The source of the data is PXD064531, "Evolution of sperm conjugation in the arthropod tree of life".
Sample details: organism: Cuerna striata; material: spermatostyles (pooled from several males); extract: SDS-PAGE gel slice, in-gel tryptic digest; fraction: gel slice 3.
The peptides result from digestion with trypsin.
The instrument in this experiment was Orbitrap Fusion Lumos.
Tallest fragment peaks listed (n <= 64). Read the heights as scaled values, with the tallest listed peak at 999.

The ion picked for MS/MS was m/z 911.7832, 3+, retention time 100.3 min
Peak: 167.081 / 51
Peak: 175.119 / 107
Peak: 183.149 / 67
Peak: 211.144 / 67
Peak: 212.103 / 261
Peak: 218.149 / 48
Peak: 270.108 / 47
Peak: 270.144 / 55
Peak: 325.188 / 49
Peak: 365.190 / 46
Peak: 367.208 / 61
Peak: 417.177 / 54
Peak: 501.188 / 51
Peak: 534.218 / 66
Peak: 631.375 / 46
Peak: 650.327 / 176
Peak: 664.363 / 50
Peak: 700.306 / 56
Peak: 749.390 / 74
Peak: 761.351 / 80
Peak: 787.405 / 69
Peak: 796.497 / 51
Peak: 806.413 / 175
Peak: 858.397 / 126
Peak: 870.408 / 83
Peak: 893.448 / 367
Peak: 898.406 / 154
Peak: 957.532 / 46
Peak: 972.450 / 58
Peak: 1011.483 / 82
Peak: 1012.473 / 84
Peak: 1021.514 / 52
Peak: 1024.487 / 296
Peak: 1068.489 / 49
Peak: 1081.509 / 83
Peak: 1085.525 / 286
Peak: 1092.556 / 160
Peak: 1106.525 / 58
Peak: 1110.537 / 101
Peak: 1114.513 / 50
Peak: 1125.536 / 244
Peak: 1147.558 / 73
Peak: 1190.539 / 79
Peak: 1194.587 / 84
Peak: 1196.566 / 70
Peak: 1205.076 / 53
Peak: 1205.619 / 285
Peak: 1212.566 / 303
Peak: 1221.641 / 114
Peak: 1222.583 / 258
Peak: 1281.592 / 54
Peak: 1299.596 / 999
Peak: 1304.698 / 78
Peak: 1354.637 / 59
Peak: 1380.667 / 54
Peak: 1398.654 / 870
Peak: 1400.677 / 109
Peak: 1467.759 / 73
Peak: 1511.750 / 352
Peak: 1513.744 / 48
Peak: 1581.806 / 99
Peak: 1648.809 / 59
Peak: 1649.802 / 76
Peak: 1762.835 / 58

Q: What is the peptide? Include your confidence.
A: IPNPTYGDLNHLVSSTMSGVTTC(cam)LR
ID confidence: 99%
Competing matches: nothing close

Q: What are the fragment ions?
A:
m/z 175.12: y1
m/z 183.15: a2
m/z 211.14: b2
m/z 212.10: internal PN
m/z 325.19: b3
m/z 365.19: internal LNH
m/z 534.22: internal PTYGD
m/z 650.33: y5
m/z 749.39: y6
m/z 806.41: y7
m/z 858.40: b8
m/z 893.45: y8
m/z 1024.49: y9
m/z 1068.49: b10-17
m/z 1085.53: b10
m/z 1125.54: y10
m/z 1194.59: a11
m/z 1196.57: y22-17^2+
m/z 1205.08: y22^2+
m/z 1212.57: y11
m/z 1222.58: b11
m/z 1281.59: y12-18
m/z 1299.60: y12
m/z 1380.67: y13-18
m/z 1398.65: y13
m/z 1511.75: y14
m/z 1648.81: y15
m/z 1649.80: y15 isotope

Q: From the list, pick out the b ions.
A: b2, b3, b8, b10 and b11.